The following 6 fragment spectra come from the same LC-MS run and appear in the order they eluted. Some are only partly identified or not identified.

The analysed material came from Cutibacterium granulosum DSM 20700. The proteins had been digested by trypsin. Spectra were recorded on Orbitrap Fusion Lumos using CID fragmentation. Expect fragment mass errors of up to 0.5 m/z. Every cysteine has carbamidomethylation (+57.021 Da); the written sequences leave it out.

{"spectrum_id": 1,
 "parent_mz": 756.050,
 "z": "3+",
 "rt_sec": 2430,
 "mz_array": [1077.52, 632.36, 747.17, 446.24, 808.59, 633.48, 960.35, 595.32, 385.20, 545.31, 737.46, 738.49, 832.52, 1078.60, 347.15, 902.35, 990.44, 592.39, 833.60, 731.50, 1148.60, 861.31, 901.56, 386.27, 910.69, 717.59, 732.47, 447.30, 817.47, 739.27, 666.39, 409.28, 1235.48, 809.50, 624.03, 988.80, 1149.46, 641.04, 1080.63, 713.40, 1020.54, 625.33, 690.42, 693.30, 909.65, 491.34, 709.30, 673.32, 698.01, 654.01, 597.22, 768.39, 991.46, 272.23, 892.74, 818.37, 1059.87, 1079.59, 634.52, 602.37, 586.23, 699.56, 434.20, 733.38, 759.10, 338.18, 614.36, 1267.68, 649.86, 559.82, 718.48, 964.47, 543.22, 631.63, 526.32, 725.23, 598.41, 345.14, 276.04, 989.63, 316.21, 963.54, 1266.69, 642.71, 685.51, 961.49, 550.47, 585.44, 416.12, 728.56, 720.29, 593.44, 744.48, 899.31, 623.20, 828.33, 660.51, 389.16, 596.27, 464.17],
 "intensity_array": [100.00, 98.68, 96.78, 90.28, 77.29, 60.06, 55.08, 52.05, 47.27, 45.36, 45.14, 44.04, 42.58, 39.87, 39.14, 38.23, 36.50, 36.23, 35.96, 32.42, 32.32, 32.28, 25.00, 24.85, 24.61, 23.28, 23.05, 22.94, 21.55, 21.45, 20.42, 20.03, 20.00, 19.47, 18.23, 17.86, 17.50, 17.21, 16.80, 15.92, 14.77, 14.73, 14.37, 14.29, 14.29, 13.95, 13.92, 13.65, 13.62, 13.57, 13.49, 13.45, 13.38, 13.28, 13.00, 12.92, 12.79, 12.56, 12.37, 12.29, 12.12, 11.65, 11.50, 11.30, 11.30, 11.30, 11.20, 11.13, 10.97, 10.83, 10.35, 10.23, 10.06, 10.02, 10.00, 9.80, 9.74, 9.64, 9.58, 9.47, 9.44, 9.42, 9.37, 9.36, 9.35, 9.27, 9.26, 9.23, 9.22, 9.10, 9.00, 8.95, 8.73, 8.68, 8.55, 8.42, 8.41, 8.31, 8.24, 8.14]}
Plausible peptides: {"KGSAFTPATQQAGGMTVSVVGDR with an M+1 precursor": "toss-up", "KGSAFTPATQ[Deamidated]QAGGMTVSVVGDR": "long shot", "KGSAFTPATQQ[Deamidated]AGGMTVSVVGDR": "long shot"}
A deamidated peptide is hard to tell from a heavier isotope of the unmodified one.
Interpreted peaks, taking the likeliest candidate:
347.15  y3+
446.24  y4+
447.30  y4+ isotope
491.34  b5+
545.31  y5+
592.39  b6+
593.44  b6+ isotope
614.36  y6-H2O+ or b13-H2O++
632.36  y6+
713.40  y7-H2O+
717.59  b15++
731.50  y7+
808.59  b17-H2O++
817.47  b17++
832.52  y8+
910.69  b19++
960.35  b20++
963.54  y9+
1020.54  y10+
1077.52  y11+
1078.60  y11+ isotope
1148.60  y12+
1149.46  y12+ isotope

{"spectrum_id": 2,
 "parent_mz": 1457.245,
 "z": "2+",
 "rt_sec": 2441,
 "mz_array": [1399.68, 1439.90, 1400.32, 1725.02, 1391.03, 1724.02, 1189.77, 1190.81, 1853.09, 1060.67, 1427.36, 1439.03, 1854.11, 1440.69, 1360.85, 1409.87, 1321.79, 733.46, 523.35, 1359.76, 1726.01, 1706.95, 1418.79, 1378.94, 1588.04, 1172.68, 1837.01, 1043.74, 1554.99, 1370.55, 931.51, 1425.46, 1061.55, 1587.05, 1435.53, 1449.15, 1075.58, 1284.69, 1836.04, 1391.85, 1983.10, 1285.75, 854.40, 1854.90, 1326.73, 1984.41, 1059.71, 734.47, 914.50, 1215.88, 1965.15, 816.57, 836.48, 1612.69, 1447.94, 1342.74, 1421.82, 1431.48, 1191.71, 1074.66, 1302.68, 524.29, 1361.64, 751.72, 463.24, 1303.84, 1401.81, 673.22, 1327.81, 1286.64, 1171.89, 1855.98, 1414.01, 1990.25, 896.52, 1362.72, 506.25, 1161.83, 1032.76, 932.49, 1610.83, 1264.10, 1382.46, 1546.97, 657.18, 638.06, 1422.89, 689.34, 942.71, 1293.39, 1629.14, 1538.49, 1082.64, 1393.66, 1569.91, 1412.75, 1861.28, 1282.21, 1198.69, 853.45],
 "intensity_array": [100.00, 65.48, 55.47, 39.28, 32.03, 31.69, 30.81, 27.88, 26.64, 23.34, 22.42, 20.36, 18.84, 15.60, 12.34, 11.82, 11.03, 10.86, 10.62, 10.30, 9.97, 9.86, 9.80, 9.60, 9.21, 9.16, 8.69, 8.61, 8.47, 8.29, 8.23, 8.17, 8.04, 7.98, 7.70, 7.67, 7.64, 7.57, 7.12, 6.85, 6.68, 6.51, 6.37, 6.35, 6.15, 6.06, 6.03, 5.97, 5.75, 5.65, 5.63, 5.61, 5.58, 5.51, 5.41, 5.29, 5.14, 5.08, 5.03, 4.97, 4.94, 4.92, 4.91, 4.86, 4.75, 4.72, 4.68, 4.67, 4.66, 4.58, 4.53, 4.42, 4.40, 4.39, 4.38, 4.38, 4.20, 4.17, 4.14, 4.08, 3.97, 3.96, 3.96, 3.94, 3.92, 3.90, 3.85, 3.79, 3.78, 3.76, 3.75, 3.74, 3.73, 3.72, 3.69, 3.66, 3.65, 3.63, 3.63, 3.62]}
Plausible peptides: {"DRFVTALKEEHQVGSGVYYPIPNHR with an M+1 precursor": "very likely", "DRFVTALKEEHQ[Deamidated]VGSGVYYPIPNHR": "long shot"}
A deamidated peptide is hard to tell from a heavier isotope of the unmodified one.
Bond coverage: 11 of 24 | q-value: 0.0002
Interpreted peaks, taking the likeliest candidate:
523.35  y4+
524.29  y4+ isotope
733.46  y6+
734.47  y6+ isotope
896.52  y7+
931.51  b8+
932.49  b8+ isotope
1032.76  a9+
1043.74  b9-NH3+
1059.71  y8+
1060.67  b9+
1061.55  b9+ isotope
1172.68  b10-NH3+
1189.77  b10+
1190.81  b10+ isotope
1284.69  y11-H2O+
1302.68  y11+
1303.84  y11+ isotope
1326.73  b11+
1327.81  b11+ isotope
1342.74  y12-NH3+
1359.76  y12+
1399.68  y24++
1447.94  parent-H2O++
1569.91  y14-NH3+
1587.05  y14+
1588.04  y14+ isotope
1610.83  b14+
1706.95  y15-NH3+
1724.02  y15+
1725.02  y15+ isotope
1853.09  y16+

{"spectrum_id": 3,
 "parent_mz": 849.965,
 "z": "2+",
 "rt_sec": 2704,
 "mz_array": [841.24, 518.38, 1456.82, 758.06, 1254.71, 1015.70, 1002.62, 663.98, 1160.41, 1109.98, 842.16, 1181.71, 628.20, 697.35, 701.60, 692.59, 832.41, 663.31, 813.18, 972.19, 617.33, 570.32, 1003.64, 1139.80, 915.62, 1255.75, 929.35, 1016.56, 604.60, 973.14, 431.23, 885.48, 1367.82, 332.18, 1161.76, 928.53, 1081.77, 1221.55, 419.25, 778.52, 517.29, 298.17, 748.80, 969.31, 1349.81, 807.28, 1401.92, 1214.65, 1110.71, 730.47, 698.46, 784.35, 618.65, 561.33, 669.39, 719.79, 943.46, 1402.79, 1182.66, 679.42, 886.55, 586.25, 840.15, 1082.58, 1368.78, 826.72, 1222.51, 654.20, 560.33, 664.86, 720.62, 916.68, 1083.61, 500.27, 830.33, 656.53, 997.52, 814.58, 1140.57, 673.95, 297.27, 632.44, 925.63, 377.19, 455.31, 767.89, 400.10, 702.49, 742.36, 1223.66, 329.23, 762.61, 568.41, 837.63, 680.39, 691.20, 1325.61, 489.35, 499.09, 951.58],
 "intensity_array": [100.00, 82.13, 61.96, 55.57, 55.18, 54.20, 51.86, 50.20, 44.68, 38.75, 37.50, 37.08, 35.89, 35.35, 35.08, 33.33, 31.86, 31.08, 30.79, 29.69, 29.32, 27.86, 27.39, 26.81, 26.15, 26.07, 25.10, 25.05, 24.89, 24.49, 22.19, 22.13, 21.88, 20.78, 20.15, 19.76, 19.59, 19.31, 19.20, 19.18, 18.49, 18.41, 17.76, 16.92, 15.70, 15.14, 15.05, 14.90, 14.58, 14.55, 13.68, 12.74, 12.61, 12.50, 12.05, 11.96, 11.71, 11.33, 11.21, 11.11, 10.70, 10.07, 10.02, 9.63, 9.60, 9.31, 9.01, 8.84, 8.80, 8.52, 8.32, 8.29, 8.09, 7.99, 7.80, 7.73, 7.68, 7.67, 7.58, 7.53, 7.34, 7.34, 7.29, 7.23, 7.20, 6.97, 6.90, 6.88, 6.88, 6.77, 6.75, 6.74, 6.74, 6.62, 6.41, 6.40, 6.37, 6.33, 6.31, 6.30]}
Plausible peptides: {"AIIFN[Deamidated]HSGQIVSVGQK": "near certain"}
Bond coverage: 12 of 15 | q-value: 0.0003
Interpreted peaks:
298.17  b3+
332.18  y3+
431.23  y4+
500.27  y5-H2O+
518.38  y5+
560.33  b5+
617.33  y6+
628.20  y12++
669.39  a6+
679.42  b6-H2O+
697.35  b6+
698.46  b6+ isotope
701.60  y13++
730.47  y7+
758.06  y14++
784.35  b7+
814.58  y15++
841.24  parent-H2O++
915.62  y9+
916.68  y9+ isotope
951.58  b9-H2O+
1002.62  y10+
1003.64  y10+ isotope
1139.80  y11+
1181.71  b11+
1182.66  b11+ isotope
1254.71  y12+
1255.75  y12+ isotope
1349.81  b13-H2O+
1367.82  b13+
1368.78  b13+ isotope
1401.92  y13+
1402.79  y13+ isotope

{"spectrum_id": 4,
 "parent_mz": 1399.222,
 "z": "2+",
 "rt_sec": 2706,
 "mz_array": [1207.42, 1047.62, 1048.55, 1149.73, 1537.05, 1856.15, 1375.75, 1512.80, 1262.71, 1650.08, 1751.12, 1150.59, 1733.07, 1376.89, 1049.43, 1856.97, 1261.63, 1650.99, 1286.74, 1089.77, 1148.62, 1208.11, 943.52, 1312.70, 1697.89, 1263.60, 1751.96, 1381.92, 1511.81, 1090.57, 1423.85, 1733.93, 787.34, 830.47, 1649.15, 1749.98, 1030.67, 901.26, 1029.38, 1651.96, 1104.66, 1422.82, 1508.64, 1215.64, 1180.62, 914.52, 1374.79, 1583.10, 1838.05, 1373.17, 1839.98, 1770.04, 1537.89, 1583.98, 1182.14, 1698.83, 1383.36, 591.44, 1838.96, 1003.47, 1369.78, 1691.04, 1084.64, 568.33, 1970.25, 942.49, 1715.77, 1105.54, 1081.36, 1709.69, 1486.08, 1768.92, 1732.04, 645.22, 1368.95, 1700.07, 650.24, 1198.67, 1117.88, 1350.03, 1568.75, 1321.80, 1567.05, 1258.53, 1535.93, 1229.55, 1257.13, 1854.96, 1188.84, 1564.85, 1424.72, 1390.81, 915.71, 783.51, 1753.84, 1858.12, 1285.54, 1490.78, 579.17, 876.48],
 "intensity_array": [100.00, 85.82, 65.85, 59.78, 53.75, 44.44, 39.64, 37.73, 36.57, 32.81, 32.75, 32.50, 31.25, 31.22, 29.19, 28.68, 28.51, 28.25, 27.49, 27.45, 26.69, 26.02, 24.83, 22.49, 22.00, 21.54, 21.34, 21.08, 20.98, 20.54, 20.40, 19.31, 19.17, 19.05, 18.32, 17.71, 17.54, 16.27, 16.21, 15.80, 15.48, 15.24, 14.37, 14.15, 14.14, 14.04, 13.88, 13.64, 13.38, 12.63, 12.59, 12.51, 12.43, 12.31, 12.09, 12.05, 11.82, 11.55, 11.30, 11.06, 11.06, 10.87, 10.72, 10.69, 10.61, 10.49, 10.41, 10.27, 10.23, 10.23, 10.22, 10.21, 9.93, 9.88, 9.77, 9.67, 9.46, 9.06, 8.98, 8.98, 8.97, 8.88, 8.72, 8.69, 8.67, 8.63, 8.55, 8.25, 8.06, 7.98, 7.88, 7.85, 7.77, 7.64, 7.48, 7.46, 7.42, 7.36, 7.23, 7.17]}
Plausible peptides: {"GVEVPHPLISAN[Deamidated]AHIITPYHQTMDR": "very likely"}
Bond coverage: 12 of 24
Interpreted peaks:
591.44  a6+
650.24  y5+
787.34  y6+
942.49  b9+
1030.67  y8-NH3+
1047.62  y8+
1048.55  y8+ isotope
1148.62  y9+
1207.42  y21++
1215.64  b12+
1261.63  y10+
1286.74  b13+
1374.79  y11+
1423.85  b14+
1424.72  b14+ isotope
1511.81  y12+
1537.05  b15+
1537.89  b15+ isotope
1564.85  y13-H2O+
1583.10  y13+
1583.98  y13+ isotope
1650.08  b16+
1650.99  b16+ isotope
1697.89  y14+
1698.83  y14+ isotope
1733.07  b17-H2O+
1733.93  b17-H2O+ isotope
1751.12  b17+
1751.96  b17+ isotope
1768.92  y15+
1770.04  y15+ isotope
1856.15  y16+
1856.97  y16+ isotope

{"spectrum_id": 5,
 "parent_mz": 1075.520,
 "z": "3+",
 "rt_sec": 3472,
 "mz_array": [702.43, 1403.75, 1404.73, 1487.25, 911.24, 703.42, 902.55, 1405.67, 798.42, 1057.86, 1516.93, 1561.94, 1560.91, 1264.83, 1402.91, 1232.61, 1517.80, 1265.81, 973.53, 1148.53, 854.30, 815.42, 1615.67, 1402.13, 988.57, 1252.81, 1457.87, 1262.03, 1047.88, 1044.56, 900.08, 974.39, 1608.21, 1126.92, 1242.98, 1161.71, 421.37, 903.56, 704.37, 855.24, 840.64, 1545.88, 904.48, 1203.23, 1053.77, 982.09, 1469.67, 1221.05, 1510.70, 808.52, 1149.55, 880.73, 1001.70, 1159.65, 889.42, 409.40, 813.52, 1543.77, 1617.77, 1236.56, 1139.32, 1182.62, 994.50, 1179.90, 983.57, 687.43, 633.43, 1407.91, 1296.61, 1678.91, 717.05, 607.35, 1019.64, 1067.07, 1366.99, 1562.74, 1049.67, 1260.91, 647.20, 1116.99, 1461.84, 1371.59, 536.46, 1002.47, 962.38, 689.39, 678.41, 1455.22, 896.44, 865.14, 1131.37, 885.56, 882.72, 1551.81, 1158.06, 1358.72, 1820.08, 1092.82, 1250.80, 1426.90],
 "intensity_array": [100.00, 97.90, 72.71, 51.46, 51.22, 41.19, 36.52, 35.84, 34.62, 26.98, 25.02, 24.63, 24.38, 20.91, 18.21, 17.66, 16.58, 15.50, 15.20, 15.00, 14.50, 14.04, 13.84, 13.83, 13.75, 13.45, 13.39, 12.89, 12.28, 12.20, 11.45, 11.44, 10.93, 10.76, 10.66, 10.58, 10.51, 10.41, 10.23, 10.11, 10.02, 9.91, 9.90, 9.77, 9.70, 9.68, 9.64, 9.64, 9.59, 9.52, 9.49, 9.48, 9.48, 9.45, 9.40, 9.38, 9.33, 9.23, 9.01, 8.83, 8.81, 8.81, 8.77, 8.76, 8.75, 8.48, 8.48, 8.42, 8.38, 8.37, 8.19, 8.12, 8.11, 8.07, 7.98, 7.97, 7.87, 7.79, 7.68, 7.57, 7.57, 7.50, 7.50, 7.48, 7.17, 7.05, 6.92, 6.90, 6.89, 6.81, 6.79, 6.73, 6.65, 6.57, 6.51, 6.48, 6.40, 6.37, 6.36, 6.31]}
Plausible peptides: {"HLGLPDSVTVCHDIAGM[Oxidation]GN[Deamidated]TSAASIPIAMDR with an M+1 precursor": "very likely"}
Bond coverage: 17 of 30
Interpreted peaks:
421.37  b4+
633.43  b6+
702.43  y6+
703.42  y6+ isotope
798.42  y7-NH3+
808.52  b15++
815.42  y7+
840.64  y17++
885.56  y8-NH3+
902.55  y8+
903.56  y8+ isotope
973.53  y9+
974.39  y9+ isotope
1019.64  b10+
1044.56  y10+
1116.99  b22-H2O++
1161.71  b23++
1203.23  y23++
1232.61  y12+
1252.81  y24++ or b25-H2O++
1366.99  b27++
1402.13  y27++ or b28++
1404.73  y14+
1405.67  y14+ isotope
1487.25  y29++
1543.77  y30++
1551.81  y15+
1615.67  b15+

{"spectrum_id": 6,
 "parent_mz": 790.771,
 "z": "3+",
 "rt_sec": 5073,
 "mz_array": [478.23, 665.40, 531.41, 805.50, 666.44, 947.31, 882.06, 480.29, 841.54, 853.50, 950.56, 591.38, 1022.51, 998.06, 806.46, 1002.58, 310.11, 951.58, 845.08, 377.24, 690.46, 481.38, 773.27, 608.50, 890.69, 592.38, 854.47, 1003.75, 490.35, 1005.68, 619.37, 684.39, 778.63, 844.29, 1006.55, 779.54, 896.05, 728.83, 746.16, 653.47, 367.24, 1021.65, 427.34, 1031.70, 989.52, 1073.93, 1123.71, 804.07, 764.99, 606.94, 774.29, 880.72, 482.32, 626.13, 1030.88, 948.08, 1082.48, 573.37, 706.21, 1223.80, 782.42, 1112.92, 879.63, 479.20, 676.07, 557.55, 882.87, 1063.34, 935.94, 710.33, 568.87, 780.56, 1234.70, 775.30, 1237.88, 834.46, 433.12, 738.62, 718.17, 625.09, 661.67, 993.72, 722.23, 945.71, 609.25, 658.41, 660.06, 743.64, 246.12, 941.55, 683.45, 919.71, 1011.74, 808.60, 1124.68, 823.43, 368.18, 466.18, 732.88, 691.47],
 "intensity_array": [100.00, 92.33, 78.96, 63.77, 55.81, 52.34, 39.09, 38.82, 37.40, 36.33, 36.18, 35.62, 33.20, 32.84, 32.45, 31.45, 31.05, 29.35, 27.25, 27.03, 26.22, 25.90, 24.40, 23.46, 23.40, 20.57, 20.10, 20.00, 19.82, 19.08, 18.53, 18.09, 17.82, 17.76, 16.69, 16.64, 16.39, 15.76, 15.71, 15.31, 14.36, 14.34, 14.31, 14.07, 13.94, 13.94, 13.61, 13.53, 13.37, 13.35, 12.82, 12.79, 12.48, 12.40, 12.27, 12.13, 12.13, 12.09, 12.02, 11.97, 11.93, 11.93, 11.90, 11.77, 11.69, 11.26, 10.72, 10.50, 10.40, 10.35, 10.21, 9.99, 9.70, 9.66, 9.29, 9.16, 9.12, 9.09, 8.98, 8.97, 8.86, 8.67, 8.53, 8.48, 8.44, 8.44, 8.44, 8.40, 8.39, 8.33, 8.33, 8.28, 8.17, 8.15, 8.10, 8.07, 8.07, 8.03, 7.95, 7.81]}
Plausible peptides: {"MHVIVVGAGLAGSGVAATLGQ[Deamidated]LGYK": "long shot"}
Interpreted peaks:
310.11  y2+
367.24  y3+
480.29  y4+
591.38  y5-H2O+
609.25  y5+
710.33  b16++
746.16  b17++
782.42  y17++
896.05  y20++
945.71  y21++
1022.51  y10+
1112.92  b24++